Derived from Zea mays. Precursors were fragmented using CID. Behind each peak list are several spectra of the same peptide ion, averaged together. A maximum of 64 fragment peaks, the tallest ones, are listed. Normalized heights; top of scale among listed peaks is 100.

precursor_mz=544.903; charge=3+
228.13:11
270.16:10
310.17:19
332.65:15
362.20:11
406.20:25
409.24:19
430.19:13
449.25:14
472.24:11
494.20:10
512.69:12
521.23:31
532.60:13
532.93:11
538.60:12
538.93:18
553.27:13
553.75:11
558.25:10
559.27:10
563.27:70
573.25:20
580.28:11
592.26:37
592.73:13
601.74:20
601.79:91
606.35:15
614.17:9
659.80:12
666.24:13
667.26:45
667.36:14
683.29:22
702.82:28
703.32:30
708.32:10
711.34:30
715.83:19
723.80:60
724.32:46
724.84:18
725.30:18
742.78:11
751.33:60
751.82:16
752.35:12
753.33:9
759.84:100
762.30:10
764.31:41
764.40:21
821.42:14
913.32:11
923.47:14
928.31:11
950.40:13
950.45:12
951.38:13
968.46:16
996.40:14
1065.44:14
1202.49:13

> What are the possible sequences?
WIMHDWGDADC(+57.02)VK
Est. probability: 99%

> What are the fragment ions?
y3 406.20; y4 521.23; y5 592.26; y7 764.31; y8 950.40; y9 1065.44; y10 1202.49; y10(2+) 601.74; y11(2+) 667.26; y12(2+) 723.80; b5 683.29; y10-H2O(2+) 592.73

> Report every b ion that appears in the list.
b5.

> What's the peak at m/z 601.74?
The signal at m/z 601.74 corresponds to y10(2+), namely the last 10 residues (HDWGDADCVK), charge 2+.

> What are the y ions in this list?
y3, y4, y5, y7, y8, y9, y10, y11 and y12.